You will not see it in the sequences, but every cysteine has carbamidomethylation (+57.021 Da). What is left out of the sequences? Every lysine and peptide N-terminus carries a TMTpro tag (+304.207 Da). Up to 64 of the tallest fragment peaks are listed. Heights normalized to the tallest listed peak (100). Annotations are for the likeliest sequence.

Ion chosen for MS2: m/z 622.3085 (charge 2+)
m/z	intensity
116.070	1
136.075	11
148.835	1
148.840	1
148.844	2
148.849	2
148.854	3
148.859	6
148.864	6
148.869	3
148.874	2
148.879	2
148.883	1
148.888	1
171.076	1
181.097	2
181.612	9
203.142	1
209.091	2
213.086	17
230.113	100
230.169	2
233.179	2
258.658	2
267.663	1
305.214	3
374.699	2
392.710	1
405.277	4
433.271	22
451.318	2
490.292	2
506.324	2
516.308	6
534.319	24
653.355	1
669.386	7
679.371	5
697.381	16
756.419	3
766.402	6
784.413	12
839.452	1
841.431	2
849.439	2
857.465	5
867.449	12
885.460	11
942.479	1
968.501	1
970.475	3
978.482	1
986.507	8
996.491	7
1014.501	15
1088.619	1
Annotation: 230.113 (y2), 433.271 (b1), 534.319 (b2), 697.381 (b3), 784.413 (b4), 885.460 (b5), 1014.501 (b6), 213.086 (y2-NH3), 516.308 (b2-H2O), 679.371 (b3-H2O), 766.402 (b4-H2O), 867.449 (b5-H2O), 996.491 (b6-H2O), 405.277 (a1), 506.324 (a2), 669.386 (a3), 756.419 (a4), 857.465 (a5), 986.507 (a6), 136.075 (immonium Y), 305.214 (tag ion)
Rank 1: QTYSTEPN
Match confidence: near certain
Modifications: only the fixed ones
Calculated mass: 1242.6053 Da
Precursor mass error: -2.3 ppm
Cleavages seen: 6 of 7
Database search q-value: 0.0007
Measured neutral mass: 1242.602 Da
Specificity: one end was not made by the enzyme

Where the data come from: Organism of origin: Homo sapiens. The study asks why Merkel cell carcinoma cells are sensitive to PRMT5 inhibition. Cells were treated with a PRMT5 inhibitor for 4, 8 or 12 days and profiled by multiplexed TMT proteomics, alongside CRISPR screening and transcriptome analysis of detained intron splicing. Sample details: material: Merkel cell carcinoma cells. Proteins were cut into peptides with trypsin. Which instrument and fragmentation? Orbitrap Eclipse and HCD.